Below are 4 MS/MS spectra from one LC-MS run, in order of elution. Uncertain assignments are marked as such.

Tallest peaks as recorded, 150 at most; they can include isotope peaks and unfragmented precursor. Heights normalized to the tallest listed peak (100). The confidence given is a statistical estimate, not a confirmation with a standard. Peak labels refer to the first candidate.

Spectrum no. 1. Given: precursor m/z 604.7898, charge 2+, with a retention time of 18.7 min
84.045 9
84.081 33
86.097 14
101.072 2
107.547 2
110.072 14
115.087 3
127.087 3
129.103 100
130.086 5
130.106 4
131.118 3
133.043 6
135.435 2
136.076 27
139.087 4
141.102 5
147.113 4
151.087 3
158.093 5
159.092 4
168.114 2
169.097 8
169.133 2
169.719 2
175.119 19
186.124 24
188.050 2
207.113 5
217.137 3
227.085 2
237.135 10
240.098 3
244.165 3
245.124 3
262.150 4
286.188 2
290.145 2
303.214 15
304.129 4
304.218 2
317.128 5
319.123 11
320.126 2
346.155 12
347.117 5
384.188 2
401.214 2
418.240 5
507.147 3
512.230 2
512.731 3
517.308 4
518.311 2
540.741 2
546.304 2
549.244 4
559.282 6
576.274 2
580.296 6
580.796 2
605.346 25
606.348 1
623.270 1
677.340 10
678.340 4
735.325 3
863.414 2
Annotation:
- 84.081: imm. K-NH3
- 129.103: y1-H2O+
- 130.086: y1-NH3+
- 130.106: y1-H2O+ 13C
- 133.043: imm. C(cam)
- 147.113: y1+
- 159.092: imm. W
- 168.114: b2-H2O+
- 169.097: b2-NH3+
- 186.124: b2+
- 286.188: y2-NH3+
- 303.214: y2+
- 304.218: y2+ 13C
- 346.155: b3+
- 401.214: y3-NH3+
- 418.240: y3+
- 507.147: internal C(cam)WC(cam)
- 512.230: y7++
- 517.308: y4+
- 518.311: y4+ 13C
- 576.274: y8++
- 677.340: y5+
- 678.340: y5+ 13C
- 863.414: y6+
Likeliest peptide: GKC(cam)WC(cam)VDRK 99%
Modified residues: carbamidomethylation on C3 and carbamidomethylation on C5 | Precursor error: +5.0 ppm | Bonds covered: 8 of 8 | Species: Homo sapiens

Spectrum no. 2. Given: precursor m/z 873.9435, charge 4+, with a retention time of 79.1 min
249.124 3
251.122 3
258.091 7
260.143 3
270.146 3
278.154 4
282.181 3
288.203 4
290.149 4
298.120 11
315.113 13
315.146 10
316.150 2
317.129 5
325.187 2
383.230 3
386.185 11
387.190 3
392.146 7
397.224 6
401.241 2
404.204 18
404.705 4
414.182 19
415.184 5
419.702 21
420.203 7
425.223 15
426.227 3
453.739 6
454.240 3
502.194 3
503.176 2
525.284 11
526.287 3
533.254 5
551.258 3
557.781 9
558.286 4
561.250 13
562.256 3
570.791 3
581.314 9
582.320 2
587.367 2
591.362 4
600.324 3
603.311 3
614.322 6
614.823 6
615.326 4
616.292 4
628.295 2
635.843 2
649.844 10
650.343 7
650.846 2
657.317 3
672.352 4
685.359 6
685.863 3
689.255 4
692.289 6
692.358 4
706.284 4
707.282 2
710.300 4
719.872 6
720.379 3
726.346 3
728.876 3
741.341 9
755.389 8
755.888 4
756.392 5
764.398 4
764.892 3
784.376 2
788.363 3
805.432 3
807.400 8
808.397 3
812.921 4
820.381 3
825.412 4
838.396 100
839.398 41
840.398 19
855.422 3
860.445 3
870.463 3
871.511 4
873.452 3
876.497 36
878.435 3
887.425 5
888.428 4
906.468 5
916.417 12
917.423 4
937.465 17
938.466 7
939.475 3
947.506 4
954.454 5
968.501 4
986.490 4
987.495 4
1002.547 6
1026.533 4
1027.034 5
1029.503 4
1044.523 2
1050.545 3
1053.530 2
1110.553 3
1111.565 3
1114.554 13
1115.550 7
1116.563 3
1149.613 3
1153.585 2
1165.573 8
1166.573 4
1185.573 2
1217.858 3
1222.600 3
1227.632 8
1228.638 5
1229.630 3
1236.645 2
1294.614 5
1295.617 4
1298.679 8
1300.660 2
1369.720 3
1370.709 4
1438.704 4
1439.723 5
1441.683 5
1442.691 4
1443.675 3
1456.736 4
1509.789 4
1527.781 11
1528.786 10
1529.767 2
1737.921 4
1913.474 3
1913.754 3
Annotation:
- 258.091: internal PC(cam)
- 260.143: b2+
- 278.154: y2+
- 282.181: internal API
- 315.113: internal PC(cam)G
- 315.146: internal WQ
- 316.150: internal WQ 13C
- 317.129: internal C(cam)GV
- 392.146: internal FED
- 397.224: internal PIW
- 414.182: internal VPC(cam)G
- 415.184: internal VPC(cam)G 13C
- 419.702: y7++
- 420.203: y7++ 13C
- 425.223: y3+
- 426.227: y3+ 13C
- 525.284: internal PIWQ
- 526.287: internal PIWQ 13C
- 557.781: b10++
- 558.286: b10++ 13C
- 561.250: internal PC(cam)GVF
- 562.256: internal PC(cam)GVF 13C
- 581.314: y5+
- 582.320: y5+ 13C
- 614.322: b11++
- 614.823: b11++ 13C
- 615.326: b11++ 13C2
- 649.844: b12++
- 650.343: b12++ 13C
- 650.846: b12++ 13C2
- 657.317: b5+
- 672.352: internal PIWQF
- 685.359: b13++
- 685.863: b13++ 13C
- 692.289: internal PC(cam)GVFM
- 719.872: b14-H2O++
- 720.379: b14-H2O++ 13C
- 728.876: b14++
- 741.341: y6+
- 755.389: b15-H2O++
- 755.888: b15-H2O++ 13C
- 756.392: b15-H2O++ 13C2
- 764.398: b15++
- 788.363: b6+
- 812.921: b16++
- 838.396: y7+
- 839.398: y7+ 13C
- 840.398: y7+ 13C2
- 887.425: b7+
- 888.428: b7+ 13C
- 937.465: y8+
- 938.466: y8+ 13C
- 939.475: y8+ 13C2
- 986.490: b8+
- 987.495: b8+ 13C
- 1026.533: b19++
- 1027.034: b19++ 13C
- 1050.545: y9+
- 1114.554: b10+
- 1115.550: b10+ 13C
- 1116.563: b10+ 13C2
- 1165.573: y10+
- 1166.573: y10+ 13C
- 1227.632: b11+
- 1228.638: b11+ 13C
- 1294.614: y11+
- 1295.617: y11+ 13C
- 1298.679: b12+
- 1369.720: b13+
- 1439.723: b14-NH3+
- 1441.683: y12+
- 1442.691: y12+ 13C
- 1456.736: b14+
- 1509.789: b15-H2O+
- 1527.781: b15+
- 1528.786: b15+ 13C
- 1737.921: b17+
Likeliest peptide: MKYPHMVVGALAASAPIWQFEDLVPC(cam)GVFMK 99%
Modified residues: carbamidomethylation on C26 | Precursor error: +5.2 ppm | Bonds covered: 23 of 30 | Species: Homo sapiens

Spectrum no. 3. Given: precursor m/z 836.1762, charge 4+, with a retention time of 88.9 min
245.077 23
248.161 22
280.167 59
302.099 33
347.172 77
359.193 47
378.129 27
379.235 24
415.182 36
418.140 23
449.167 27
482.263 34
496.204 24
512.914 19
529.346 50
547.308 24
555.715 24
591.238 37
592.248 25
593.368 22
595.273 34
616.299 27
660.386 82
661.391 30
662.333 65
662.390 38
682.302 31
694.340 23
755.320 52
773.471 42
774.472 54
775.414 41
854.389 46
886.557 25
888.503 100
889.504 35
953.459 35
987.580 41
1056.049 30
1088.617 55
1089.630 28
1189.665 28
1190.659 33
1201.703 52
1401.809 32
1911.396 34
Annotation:
- 248.161: y2+
- 302.099: internal DAD
- 415.182: internal LDAD
- 418.140: internal C(cam)AAD
- 482.263: internal PGEVV
- 496.204: internal PDPGE
- 547.308: y5+
- 595.273: internal PDPGEV
- 662.333: y6+
- 755.320: b8+
- 775.414: y7+
- 854.389: b9+
- 888.503: y8+
- 889.504: y8+ 13C
- 953.459: b10+
- 987.580: y9+
- 1088.617: y10+
- 1089.630: y10+ 13C
- 1201.703: y11+
- 1401.809: y13+
Likeliest peptide: TASPDPGEVVSSAC(cam)AADEPVTVLTVILDADLTK 90%
Modified residues: carbamidomethylation on C14 | Precursor error: +4.8 ppm | Bonds covered: 12 of 32 | Species: Homo sapiens

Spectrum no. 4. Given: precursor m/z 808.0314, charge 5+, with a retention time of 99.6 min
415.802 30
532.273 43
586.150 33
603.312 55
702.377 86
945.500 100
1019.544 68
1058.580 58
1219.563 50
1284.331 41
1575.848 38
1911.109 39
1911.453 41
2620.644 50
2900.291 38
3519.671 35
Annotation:
- 532.273: y4+
- 603.312: y5+
- 702.377: y6+
- 945.500: y9+
- 1058.580: y10+
- 1219.563: b10+
Likeliest peptide: LYHLYEVGEDPVLSQPVTVNLEAVLQALGSVVAVEER 60%

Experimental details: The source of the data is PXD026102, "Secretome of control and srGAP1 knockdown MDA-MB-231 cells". Source species: Homo sapiens. Sample conditions: strain: MDA-MB-231; material: conditioned medium (secretome); health: breast cancer; time: 48 h conditioning. Proteins were digested with trypsin. The peptides were measured on Q Exactive HF.